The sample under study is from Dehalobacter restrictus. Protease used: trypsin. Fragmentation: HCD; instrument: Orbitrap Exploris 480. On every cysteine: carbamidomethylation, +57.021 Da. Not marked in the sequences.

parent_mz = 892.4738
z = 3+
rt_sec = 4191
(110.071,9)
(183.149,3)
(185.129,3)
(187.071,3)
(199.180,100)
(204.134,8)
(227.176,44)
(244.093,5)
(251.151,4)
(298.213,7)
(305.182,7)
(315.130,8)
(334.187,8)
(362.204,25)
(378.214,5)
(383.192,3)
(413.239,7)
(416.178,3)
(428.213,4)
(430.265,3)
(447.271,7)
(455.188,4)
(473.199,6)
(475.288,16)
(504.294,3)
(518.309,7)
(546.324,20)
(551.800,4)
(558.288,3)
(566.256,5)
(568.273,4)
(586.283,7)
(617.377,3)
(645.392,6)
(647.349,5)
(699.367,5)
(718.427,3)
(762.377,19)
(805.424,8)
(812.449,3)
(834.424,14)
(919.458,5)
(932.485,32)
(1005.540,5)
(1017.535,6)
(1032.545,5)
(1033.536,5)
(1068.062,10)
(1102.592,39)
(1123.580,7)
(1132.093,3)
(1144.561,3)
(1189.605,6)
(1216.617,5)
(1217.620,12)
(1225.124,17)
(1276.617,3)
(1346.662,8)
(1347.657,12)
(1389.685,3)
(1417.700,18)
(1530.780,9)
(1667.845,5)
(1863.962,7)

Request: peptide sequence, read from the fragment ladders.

The neutral mass is 2674.400 Da for the 3+ precursor at m/z 892.4738.

y series, read from the C-terminus, beginning at water plus a proton (19.018):
y2 204.134: +185.116 = a mass that would fit G + K
y3 305.182: +101.048 = T
y4 362.204: +57.022 = G
y5 475.288: +113.084 = L/I
y6 546.324: +71.036 = A
y7 645.392: +99.068 = V
y8 805.424: +160.032 = C(+57.02)
y10 1005.540: +200.116 = a mass that would fit L/I + S, or T + V
y11 1102.592: +97.052 = P
y12 1217.620: +115.028 = D
y13 1346.662: +129.042 = E
y14 1417.700: +71.038 = A
y15 1530.780: +113.080 = L/I
y16 1667.845: +137.065 = H
y18 1863.962: +196.117 = a mass that would fit P + V
The whole peptide (MH+) lies 811.44 above the last y ion, matching residues not identified by this step

b series, N-terminal end first, starting from the mass of a proton (1.007):
b2 227.176: +226.169 = a gap consistent with L/I + L/I
b3 298.213: +71.037 = A
b4 413.239: +115.026 = D
b? 699.367: +286.128 = residues not identified by this step
b? 812.449: +113.082 = L/I

Together the steps give <226.169>AD<286.128>L<196.117>HLAEDP<200.116>CVALGT<185.116>, with each open stretch written as its mass. L stands for leucine or isoleucine, which have the same mass.

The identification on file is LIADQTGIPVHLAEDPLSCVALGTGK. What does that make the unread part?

226.169: LI, 226.168 by calculation
286.128: QTG, 286.128 by calculation
196.117: PV, 196.121 by calculation
200.116: LS, 200.116 by calculation
185.116: GK, 185.116 by calculation
The peptide's calculated mass is 2674.400 Da.

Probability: 99%
Fragment annotation: 110.071 imm H; 185.129 int. IA; 187.071 int. AD; 199.180 a2; 204.134 y2; 227.176 b2; 244.093 int. DQ; 251.151 int. HL; 298.213 b3; 305.182 y3; 315.130 int. ADQ; 334.187 int. PVH; 362.204 y4; 413.239 b4; 416.178 int. ADQT; 428.213 int. IADQ; 447.271 int. IPVH; 475.288 y5; 518.309 int. PVHLA; 546.324 y6; 551.800 y11 2+; 645.392 y7; 647.349 int. PVHLAE; 699.367 b7; 805.424 y8; 812.449 b8; 834.424 y16 2+; 932.485 y18 2+; 1005.540 y10; 1017.535 y20 2+; 1068.062 y21 2+; 1102.592 y11; 1123.580 y22-NH3 2+; 1132.093 y22 2+; 1189.605 y23 2+; 1216.617 y24-NH3 2+; 1217.620 y12; 1225.124 y24 2+; 1346.662 y13; 1347.657 y13 M+1; 1417.700 y14; 1530.780 y15; 1667.845 y16; 1863.962 y18